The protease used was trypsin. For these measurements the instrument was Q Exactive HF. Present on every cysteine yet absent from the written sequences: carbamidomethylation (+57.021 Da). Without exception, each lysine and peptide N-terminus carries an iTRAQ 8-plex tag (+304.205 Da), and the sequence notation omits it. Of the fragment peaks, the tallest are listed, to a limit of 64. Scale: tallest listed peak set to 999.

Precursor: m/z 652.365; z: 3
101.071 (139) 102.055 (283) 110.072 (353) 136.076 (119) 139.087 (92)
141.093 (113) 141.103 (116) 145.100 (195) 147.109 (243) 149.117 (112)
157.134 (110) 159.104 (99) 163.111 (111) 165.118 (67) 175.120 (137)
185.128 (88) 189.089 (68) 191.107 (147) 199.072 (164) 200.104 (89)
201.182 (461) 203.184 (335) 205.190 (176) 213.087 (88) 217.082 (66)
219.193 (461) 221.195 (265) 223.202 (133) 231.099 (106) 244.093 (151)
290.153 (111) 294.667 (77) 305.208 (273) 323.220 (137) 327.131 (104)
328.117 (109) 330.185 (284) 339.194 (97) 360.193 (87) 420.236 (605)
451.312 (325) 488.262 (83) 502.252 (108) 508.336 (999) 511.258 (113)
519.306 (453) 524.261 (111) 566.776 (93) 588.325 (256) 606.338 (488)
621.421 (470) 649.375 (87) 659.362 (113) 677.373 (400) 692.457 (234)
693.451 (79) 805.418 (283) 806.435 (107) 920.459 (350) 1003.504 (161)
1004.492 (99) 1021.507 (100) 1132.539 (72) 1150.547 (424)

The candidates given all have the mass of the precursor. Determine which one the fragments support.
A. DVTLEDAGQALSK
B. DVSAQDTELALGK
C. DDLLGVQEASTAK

Select B (DVSAQDTELALGK). b and y ions matched to peaks: 3 for A, 11 for B and 2 for C.

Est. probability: 99%
Annotated peaks:
508.336  y2
420.236  b1
606.338  b3
621.421  y3
519.306  b2
1150.547  b8
677.373  b4
920.459  b6
451.312  y1
102.055  imm E
305.208  tag ion
588.325  b3-H2O
692.457  y4
199.072  int. DT-H2O
1003.504  b7-H2O
244.093  int. QD
101.071  imm Q
659.362  b4-H2O
157.134  int. LA-CO
1021.507  b7
185.128  int. LA
649.375  a4
1132.539  b8-H2O
217.082  int. DT